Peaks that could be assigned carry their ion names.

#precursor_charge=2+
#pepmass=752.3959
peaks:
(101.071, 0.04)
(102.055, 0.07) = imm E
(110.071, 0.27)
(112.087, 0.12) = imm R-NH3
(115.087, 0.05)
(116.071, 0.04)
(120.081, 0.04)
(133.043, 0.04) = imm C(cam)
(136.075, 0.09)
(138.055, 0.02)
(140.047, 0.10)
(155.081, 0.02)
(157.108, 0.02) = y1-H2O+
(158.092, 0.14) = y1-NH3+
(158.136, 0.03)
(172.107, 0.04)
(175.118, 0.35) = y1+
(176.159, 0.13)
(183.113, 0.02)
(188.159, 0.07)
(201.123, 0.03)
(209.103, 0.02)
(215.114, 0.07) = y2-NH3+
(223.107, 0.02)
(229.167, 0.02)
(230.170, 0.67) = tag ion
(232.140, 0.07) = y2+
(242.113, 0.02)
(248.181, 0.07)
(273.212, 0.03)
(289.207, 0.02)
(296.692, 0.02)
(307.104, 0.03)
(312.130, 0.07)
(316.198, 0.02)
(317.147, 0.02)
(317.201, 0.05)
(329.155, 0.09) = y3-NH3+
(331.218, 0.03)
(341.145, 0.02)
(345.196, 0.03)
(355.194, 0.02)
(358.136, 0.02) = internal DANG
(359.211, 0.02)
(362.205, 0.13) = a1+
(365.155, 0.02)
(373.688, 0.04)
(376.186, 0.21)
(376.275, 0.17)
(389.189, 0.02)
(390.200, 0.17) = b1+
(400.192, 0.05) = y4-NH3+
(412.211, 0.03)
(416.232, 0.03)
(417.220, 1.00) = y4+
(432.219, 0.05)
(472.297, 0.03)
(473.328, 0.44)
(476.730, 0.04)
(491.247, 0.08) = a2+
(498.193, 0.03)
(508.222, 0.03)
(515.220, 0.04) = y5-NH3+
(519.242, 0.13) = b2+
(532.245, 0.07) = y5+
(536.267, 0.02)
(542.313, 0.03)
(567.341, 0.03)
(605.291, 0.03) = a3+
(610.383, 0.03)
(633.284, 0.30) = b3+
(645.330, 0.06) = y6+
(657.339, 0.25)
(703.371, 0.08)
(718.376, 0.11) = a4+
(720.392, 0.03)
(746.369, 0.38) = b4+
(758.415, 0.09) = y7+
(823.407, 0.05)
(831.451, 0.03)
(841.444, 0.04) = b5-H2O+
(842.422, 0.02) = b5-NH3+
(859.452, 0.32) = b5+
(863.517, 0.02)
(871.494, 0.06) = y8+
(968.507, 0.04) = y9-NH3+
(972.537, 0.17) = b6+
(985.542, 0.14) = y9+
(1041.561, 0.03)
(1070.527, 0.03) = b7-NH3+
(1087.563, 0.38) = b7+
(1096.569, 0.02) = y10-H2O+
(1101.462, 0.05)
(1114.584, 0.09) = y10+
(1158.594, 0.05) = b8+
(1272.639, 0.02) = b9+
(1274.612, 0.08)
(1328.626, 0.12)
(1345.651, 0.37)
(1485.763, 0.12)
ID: (+229.16)-C(+57.02)ENLLLDANGR
Probability: 99%
Could also be: none in contention
Modified residues: a TMT 6/10/11-plex tag on the N-terminus and carbamidomethylation on C1
Formula: C59[13C]4H107N18[15N]O21S
Mass error: +3.9 ppm
Matched intensity: 59%
Cleavages seen: 10 of 10
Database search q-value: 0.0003
Source protein: non-specific serine/threonine protein kinase (NEMVEDRAFT_v1g85087, A7RKT6)
Protein positions: 134-144
Taxon: Nematostella vectensis
Measured neutral mass: 1502.777 Da
Order not fixed by the main ion series: none

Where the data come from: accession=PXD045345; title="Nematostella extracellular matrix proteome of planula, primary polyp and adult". The sample was prepared from Nematostella vectensis. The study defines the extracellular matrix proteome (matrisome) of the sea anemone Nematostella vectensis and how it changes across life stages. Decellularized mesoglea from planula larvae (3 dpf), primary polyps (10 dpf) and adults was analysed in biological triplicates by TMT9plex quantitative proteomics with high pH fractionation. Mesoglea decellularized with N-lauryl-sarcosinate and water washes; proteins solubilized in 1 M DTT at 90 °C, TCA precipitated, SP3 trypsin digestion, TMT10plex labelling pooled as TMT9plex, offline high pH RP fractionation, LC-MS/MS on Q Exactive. Recorded for this sample: material: decellularized mesoglea (extracellular matrix). Peptides were generated by digestion with trypsin. The instrument was Q Exactive.